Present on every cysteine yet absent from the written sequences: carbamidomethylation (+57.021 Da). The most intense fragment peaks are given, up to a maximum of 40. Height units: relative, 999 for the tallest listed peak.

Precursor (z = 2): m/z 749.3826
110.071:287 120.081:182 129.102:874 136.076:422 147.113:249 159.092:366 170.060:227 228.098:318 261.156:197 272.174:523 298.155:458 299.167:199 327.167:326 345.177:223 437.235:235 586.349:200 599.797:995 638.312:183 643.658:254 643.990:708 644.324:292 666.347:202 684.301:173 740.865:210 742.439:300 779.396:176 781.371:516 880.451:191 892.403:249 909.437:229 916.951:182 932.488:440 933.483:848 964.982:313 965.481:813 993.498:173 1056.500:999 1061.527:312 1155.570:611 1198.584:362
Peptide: WIHEGIEQLMNK
Confidence: firm
Next best: none
Modified residues: none; Chemical formula: C67H104N18O19S; Calculated monoisotopic mass: 1496.7446 Da; Precursor error: +4.0 ppm; Cleavages seen: 5 of 11; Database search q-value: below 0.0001; Residues the ladder does not order: W1-I2, G5-M10
Ions assigned: 147.11 = y1 | 261.16 = y2 | 932.49 = y8 | 1061.53 = y9 | 1198.58 = y10 | 599.80 = y10(2+) | 437.24 = b3 | 129.10 = y1-18 | 272.17 = a2 | 740.87 = p-17(2+) | 110.07 = imm(H) | 159.09 = imm(W)
Another precursor seems to contribute: GSTVVFQDGSFVEK, 2+, precursor 750.37. Ions: 345.18 = b4 | 666.35 = y6 | 781.37 = y7 | 909.44 = y8 | 1056.50 = y9 | 1155.57 = y10

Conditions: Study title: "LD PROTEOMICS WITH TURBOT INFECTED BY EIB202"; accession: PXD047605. Organism: Scophthalmus maximus. Sample details: material: liver lipid droplets; time: 48 hours post-injection; treatment: PBS injection (control). Digestion protease: trypsin. Data were collected with HCD fragmentation on Q Exactive HF.